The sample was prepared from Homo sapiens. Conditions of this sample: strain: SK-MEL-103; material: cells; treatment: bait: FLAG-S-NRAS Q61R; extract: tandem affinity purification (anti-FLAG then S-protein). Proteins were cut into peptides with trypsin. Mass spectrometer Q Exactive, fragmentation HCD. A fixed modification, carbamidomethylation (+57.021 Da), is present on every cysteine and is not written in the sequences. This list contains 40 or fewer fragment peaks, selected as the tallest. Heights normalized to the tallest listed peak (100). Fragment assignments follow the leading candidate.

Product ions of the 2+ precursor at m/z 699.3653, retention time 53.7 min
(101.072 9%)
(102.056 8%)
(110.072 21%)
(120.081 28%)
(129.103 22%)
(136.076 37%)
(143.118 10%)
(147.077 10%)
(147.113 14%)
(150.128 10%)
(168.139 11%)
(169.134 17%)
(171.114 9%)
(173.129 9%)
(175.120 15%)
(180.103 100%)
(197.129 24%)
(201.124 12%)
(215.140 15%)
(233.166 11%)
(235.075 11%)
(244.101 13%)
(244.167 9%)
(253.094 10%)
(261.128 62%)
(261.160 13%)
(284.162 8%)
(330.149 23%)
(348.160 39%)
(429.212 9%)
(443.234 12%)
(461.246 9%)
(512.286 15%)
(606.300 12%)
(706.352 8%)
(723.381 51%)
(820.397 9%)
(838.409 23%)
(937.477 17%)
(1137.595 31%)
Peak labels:
- y_5, 512.286
- y_7, 723.381
- y_8, 838.409
- y_9, 937.477
- y_11, 1137.595
- b_2, 261.128
- b_3, 348.160
- b_4, 461.246
- y_7-NH3, 706.352
- y_8-H2O, 820.397
- b_2-CH4SO, 197.129
- b_3-CH4SO, 284.162
- b_3-H2O, 330.149
- b_4-H2O, 443.234
- int. GL-CO, 143.118
- int. GL, 171.114
- int. SL-CO, 173.129
- int. SL, 201.124
- int. M(ox)S, 235.075
- int. PNHSGL, 606.300
- imm(H), 110.072
Assignment: IM(ox)SLVDPNHSGLV (secure, 99%)
Elemental formula: C60H100N16O20S | Backbone bonds with an ion: 6 of 12 | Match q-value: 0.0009 | From protein: Alpha-actinin-4 (ACTN4, O43707) | Position in protein: 814-826 | Species: Homo sapiens | Neutral mass: 1396.716 Da | Peptide ends: one end was not made by the enzyme